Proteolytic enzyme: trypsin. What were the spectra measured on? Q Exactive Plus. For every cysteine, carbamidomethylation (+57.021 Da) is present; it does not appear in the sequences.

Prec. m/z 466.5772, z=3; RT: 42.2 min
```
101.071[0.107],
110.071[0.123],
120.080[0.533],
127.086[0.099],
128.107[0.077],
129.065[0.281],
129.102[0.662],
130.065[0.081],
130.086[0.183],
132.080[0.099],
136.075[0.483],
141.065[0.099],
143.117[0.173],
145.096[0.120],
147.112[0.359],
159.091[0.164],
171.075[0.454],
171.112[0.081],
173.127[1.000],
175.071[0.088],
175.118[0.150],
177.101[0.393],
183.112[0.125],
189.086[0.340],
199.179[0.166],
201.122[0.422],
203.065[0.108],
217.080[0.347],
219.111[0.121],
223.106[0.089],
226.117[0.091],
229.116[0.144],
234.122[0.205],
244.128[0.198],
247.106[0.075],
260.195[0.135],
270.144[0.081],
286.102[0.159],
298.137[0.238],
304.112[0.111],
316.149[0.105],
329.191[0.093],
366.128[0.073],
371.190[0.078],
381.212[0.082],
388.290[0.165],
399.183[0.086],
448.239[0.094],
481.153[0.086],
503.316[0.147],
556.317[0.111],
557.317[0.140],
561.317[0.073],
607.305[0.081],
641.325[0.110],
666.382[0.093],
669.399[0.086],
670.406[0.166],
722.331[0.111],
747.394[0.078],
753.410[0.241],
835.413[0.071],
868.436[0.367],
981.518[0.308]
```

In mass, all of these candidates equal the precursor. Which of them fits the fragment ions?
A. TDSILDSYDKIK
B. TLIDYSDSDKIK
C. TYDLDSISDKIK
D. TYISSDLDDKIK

(A)
Matched b and y ions stand at 10 for A, 4 for B, 4 for C and 4 for D.

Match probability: 0.99
Assignments: 147.11 y1 +K; 260.20 y2 +I; 388.29 y3 +K; 503.32 y4 +D; 666.38 y5 +Y; 753.41 y6 +S; 868.44 y7 +D; 981.52 y8 +L; 217.08 b2 +TD; 304.11 b3 +S; 129.10 y1-H2O; 130.09 y1-NH3; 286.10 b3-H2O; 399.18 b4-H2O; 189.09 a2; 298.14 int(DSI-H2O); 316.15 int(DSI); 366.13 int(DSY); 481.15 int(DSYD); 136.08 imm(Y)